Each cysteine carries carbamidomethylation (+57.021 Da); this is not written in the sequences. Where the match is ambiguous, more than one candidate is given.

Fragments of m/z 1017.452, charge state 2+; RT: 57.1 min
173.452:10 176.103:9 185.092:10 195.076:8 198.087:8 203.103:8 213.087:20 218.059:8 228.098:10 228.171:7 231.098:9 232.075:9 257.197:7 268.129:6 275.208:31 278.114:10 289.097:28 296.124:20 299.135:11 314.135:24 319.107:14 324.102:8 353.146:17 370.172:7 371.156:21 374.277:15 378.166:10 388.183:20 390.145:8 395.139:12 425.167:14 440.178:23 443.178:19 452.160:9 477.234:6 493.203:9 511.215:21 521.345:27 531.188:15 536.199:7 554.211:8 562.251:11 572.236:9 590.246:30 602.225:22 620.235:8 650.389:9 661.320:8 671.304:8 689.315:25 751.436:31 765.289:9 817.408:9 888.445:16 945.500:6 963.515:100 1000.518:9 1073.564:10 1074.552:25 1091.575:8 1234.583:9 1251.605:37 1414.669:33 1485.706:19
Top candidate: ETTGCAYCQPDTEFVKK
Assignment confidence: 99%
Modifications: only the fixed ones
Monoisotopic mass: 2032.8870 Da
Share of listed intensity explained: 70%
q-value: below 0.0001
Protein match: Pyruvate synthase (nifJ, D5RD18)
Protein's organism: Fusobacterium nucleatum
Order taken from the database: E1-T2, T3-C5, P10-D11
Fragment ions:
963.515 → y8
1251.605 → y10
1414.669 → y11
275.208 → y2
751.436 → y6
590.246 → PDTEF internal
289.097 → CQ internal
521.345 → y4
689.315 → PDTEFV internal
1074.552 → y9-NH3
314.135 → b3-H2O
602.225 → b6-H2O
371.156 → b4-H2O
213.087 → b2-H2O
443.178 → PDTE internal
1485.706 → y12
531.188 → b5-H2O
374.277 → y3
319.107 → TGC internal
395.139 → CAY internal
378.166 → TEF internal
1073.564 → y9-H2O
1234.583 → y10-NH3
452.160 → YCQ internal
231.098 → b2
650.389 → y5
765.289 → b7-H2O
232.075 → CA internal
620.235 → b6
390.145 → TGCA internal
203.103 → a2
1091.575 → y9
324.102 → YC internal
218.059 → GC internal
228.171 → VK internal
257.197 → y2-H2O
477.234 → TEFV internal
945.500 → y8-H2O

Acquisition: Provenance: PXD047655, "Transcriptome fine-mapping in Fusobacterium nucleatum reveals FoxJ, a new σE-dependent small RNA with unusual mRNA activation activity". Biological source: Fusobacterium nucleatum subsp. nucleatum ATCC 23726. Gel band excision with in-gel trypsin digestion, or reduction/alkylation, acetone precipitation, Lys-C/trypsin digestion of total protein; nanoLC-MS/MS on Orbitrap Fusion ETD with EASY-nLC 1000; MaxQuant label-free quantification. Sample conditions: strain: ATCC 23726; material: cells; genome: NZ_CP028109.1. The sample was digested using trypsin. Mass spectrometer: Orbitrap Fusion. Fragmentation method: HCD.